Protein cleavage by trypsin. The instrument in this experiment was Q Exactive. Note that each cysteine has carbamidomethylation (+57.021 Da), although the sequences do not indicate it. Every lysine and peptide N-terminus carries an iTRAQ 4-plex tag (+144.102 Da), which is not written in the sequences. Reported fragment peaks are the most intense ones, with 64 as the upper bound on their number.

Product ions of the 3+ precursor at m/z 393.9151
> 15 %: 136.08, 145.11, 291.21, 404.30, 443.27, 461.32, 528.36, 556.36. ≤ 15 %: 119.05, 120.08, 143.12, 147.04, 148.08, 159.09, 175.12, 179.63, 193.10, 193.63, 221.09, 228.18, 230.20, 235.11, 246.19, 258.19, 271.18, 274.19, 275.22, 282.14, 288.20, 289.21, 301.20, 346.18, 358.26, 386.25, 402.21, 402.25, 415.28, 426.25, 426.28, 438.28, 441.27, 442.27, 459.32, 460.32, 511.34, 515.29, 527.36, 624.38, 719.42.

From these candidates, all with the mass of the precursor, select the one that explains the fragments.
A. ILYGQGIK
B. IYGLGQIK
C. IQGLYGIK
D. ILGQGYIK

C
Matched b and y ion counts: 5 for A, 3 for B, 9 for C and 5 for D.

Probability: 99%
Explained peaks:
y1 291.21
y2 404.30
y3 461.32
y4 624.38
b1 258.19
b2 386.25
b3 443.27
b4 556.36
b5 719.42
y1-NH3 274.19
b3-NH3 426.25
a1 230.20
a2 358.26
a3 415.28
a4 528.36
internal-YG-CO 193.10
internal-YG 221.09
imm(Y) 136.08
cleaved tag 145.11